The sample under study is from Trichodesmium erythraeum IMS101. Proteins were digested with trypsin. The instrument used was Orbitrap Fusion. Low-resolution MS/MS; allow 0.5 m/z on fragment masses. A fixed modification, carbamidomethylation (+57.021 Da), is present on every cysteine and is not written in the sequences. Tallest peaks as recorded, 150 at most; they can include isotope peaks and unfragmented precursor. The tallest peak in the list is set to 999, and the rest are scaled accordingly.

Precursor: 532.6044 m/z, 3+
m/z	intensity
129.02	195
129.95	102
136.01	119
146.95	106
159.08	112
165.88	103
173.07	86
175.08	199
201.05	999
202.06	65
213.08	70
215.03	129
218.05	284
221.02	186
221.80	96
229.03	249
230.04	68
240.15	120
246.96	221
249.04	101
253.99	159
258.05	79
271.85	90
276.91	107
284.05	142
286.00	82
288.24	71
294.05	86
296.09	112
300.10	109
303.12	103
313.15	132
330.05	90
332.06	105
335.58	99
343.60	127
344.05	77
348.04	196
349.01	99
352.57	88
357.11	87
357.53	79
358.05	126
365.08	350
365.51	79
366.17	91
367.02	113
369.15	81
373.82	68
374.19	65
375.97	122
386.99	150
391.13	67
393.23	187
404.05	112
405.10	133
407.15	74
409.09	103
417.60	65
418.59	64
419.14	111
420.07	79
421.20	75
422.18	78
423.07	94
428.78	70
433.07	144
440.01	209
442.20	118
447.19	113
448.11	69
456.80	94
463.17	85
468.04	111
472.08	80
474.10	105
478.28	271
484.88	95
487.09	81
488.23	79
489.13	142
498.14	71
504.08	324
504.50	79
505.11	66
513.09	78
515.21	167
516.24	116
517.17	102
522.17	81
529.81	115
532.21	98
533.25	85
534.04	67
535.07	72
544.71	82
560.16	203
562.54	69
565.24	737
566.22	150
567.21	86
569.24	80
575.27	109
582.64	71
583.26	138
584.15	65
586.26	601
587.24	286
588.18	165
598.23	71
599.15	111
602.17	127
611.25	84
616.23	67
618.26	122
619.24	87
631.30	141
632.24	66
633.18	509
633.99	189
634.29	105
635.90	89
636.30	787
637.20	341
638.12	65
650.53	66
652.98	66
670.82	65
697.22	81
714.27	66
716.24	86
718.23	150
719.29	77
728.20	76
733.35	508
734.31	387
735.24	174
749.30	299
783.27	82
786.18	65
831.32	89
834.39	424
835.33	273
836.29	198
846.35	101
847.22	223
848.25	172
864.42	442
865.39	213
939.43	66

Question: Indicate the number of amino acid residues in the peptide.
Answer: Its length is 14 residues.

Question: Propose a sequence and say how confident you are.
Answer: VM[Oxidation]EQEVDIASLFAK
Estimated confidence: 99%

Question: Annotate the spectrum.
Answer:
201.05 → y2-NH3
636.30 → y6
565.24 → y5
633.18 → b5
864.42 → y8
365.08 → y3
637.20 → y6 M+1
504.08 → b4
749.30 → y7 or y13++
218.05 → y2
478.28 → y4
229.03 → b2-H2O
847.22 → b7
246.96 → b2
865.39 → y8 M+1
129.02 → y1-H2O
633.99 → b5 M+1
566.22 → y5 M+1
358.05 → b3-H2O
618.26 → y6-H2O
375.97 → b3
146.95 → y1
487.09 → b4-NH3
714.27 → b6-H2O

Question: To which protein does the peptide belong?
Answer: Peptidase-like (Tery_1974, Q113U9), residues 606 to 619; it is shared, with other genes numbering 1.

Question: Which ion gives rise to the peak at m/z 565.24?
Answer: The peak at m/z 565.24 comes from y5, that is, the last 5 residues (SLFAK), charge 1+.

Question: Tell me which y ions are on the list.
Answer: y1, y2, y3, y4, y5, y6 and y8.